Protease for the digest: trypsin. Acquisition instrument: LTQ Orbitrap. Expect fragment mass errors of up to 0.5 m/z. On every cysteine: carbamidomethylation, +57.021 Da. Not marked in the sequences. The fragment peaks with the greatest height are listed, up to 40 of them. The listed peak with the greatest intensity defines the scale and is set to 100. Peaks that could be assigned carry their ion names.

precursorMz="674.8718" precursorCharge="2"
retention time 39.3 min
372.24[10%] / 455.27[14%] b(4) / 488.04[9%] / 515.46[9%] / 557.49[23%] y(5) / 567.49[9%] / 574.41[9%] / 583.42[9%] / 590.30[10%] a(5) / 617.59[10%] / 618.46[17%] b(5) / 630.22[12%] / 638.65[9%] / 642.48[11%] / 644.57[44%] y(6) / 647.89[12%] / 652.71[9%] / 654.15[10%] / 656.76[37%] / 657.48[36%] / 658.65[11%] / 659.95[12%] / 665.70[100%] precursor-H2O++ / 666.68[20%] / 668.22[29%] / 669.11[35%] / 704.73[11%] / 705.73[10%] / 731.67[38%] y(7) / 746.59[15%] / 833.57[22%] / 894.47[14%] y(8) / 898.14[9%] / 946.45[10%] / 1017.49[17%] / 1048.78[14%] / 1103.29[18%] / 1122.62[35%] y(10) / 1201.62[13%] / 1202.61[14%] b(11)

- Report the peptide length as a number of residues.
  Its length is 12 residues.

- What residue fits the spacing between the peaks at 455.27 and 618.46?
  The spacing comes out at 163.19. That corresponds to tyrosine (Y), residue mass 163.06.

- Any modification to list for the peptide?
  Nope.

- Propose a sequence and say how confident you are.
  * IIDLYSSPDVVK [99%]

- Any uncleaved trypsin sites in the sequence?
  Count: 0.